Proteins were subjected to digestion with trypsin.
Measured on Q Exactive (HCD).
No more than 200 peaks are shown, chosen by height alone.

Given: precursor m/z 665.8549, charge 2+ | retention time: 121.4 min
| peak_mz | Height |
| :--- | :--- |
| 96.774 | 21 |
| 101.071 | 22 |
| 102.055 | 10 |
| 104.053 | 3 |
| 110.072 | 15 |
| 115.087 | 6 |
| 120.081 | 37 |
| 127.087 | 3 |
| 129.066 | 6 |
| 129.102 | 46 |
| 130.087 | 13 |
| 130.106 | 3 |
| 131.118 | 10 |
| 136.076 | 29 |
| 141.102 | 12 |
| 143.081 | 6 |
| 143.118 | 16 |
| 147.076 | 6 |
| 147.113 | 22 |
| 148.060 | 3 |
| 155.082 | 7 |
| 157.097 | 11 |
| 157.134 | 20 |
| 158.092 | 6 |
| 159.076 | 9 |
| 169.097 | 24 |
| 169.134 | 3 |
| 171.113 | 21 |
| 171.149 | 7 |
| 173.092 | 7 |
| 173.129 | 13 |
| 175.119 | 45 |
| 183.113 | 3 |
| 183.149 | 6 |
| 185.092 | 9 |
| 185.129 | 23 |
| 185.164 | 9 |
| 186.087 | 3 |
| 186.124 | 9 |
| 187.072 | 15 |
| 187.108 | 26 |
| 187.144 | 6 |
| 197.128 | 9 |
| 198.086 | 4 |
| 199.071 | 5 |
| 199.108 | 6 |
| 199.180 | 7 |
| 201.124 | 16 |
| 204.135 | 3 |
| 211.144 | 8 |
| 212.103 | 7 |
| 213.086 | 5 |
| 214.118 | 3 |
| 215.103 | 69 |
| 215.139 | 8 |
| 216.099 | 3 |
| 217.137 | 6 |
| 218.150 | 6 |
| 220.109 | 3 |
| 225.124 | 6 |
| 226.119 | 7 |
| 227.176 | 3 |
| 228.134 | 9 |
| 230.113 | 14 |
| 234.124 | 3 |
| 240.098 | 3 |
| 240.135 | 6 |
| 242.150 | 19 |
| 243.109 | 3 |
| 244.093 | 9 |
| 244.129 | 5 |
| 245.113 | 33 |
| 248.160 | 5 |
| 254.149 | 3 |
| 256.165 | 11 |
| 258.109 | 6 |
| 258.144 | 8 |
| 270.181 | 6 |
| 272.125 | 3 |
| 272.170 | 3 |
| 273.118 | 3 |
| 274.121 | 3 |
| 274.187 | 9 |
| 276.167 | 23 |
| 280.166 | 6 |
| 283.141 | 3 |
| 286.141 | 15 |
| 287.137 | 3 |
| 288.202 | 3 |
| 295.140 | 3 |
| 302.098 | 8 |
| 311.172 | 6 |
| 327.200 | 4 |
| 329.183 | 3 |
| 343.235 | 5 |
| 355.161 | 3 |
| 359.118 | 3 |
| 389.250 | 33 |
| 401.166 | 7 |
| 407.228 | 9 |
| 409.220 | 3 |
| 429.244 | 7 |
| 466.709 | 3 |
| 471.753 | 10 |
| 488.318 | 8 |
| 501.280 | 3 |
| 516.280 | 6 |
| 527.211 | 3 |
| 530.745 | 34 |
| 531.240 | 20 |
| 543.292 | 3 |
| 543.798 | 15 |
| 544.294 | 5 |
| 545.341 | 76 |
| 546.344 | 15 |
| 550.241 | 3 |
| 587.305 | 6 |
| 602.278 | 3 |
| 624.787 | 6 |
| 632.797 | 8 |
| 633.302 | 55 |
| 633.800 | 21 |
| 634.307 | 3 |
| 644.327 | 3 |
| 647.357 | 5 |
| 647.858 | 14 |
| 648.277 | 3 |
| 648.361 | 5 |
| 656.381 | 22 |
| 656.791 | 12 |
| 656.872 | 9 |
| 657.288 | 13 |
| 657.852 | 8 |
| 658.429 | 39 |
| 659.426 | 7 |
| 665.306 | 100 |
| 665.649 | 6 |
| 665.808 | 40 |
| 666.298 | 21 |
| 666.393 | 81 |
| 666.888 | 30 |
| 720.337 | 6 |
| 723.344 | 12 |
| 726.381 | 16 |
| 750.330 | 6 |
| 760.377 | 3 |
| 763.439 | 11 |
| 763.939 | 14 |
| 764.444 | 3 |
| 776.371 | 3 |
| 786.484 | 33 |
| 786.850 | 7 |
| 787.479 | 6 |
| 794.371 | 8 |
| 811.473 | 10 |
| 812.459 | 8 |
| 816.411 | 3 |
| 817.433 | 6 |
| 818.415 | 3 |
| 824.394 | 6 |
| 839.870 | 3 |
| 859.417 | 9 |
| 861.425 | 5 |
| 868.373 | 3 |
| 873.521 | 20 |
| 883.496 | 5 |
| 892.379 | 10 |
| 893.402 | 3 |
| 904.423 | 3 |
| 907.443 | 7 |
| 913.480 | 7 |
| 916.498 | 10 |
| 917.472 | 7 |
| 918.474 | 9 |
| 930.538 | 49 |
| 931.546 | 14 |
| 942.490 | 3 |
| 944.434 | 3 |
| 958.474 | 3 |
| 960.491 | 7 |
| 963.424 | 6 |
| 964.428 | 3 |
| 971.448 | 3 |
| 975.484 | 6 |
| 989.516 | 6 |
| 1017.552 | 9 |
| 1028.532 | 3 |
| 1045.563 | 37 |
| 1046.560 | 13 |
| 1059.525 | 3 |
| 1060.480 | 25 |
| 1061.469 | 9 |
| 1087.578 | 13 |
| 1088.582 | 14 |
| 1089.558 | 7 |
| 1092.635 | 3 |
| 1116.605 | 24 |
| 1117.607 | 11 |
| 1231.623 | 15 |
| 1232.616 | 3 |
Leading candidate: VDADGSQLGVITR (prob. 99%)
Modified residues: none; Formula: C55H95N17O21; Monoisotopic mass: 1329.6888 Da; Matched intensity: 28%; Bond coverage: 12 of 12; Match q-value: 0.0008; Observed mass: 1329.695 Da
Annotation: 101.07 immonium Q; 158.09 y1-NH3; 175.12 y1; 187.11 a2; 215.10 b2; 244.09 internal-ADG; 258.14 a3; 270.18 internal-LGV; 273.12 internal-GSQ; 276.17 y2; 286.14 b3; 302.10 internal-DAD; 311.17 internal-SQL-H2O; 329.18 internal-SQL; 359.12 internal-DADG; 389.25 y3; 401.17 b4; 488.32 y4; 527.21 b6-H2O; 545.34 y5; 546.34 y5 M+1; 658.43 y6; 786.48 y7; 873.52 y8; 930.54 y9; 931.55 y9 M+1; 1028.53 y10-NH3; 1045.56 y10; 1046.56 y10 M+1; 1116.61 y11; 1117.61 y11 M+1; 1231.62 y12; 1232.62 y12 M+1